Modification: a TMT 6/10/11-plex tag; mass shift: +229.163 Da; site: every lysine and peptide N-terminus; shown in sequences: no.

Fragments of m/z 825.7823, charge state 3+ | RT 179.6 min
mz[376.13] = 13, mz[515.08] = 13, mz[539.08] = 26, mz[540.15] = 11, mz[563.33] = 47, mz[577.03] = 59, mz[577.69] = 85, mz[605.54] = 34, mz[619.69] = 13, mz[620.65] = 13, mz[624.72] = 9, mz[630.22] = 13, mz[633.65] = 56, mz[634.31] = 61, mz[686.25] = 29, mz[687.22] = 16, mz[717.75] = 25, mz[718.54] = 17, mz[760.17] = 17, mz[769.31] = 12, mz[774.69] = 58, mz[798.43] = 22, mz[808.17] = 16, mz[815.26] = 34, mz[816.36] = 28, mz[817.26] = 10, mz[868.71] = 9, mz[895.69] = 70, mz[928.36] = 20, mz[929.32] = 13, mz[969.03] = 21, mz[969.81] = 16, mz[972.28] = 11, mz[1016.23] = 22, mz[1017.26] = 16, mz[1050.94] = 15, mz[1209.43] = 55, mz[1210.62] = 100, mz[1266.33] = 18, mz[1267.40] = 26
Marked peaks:
376.13	y1 +K
539.08	y2 +Y
686.25	y3 +F
815.26	y4 +E
928.36	y5 +L
1209.43	y8 +PAL
605.54	y8++
515.08	b3 +IGD
1016.23	b7
577.69	b8++ +H
1266.33	b9 +L
634.31	b9++
717.75	b11++ +PA
774.69	b12++ +L
895.69	b14++ +LE
969.03	b15++ +F
1050.94	b16++ +Y
624.72	b9-H2O++
540.15	y2 isotope
687.22	y3 isotope
929.32	y5 isotope
1017.26	b7 isotope
Ranked matches:
#1 IGDQE(-18.01)FDHLPALLEFYK | weak
#2 IGDQEFD(-18.01)HLPALLEFYK | weak
#3 IGD(-18.01)QEFDHLPALLEFYK | very weak
Same sequence; the site is what is uncertain.
Protein's organism: Homo sapiens; Observed mass: 2474.325 Da

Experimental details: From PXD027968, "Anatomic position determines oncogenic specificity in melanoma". The sample material stems from Homo sapiens. Cell lysis, anti-V5 immunoprecipitation on Protein G beads, on-bead trypsin/LysC digestion, TMT11-plex labelling, high-pH reversed-phase fractionation into 4 fractions; EASY-nLC 1200 with Orbitrap Fusion Lumos, MS3 SPS. Sample conditions: strain: WM3918; material: melanoma cells; genotype: CRKL overexpression; extract: anti-V5 immunoprecipitation; multiplexed groups: V5-tagged CRKL bait (6 replicates) and untagged CRKL control (5 replicates). Protease: trypsin. Recorded with CID fragmentation (instrument: Orbitrap Fusion Lumos). The fragment scans are low resolution (about ±0.5 m/z).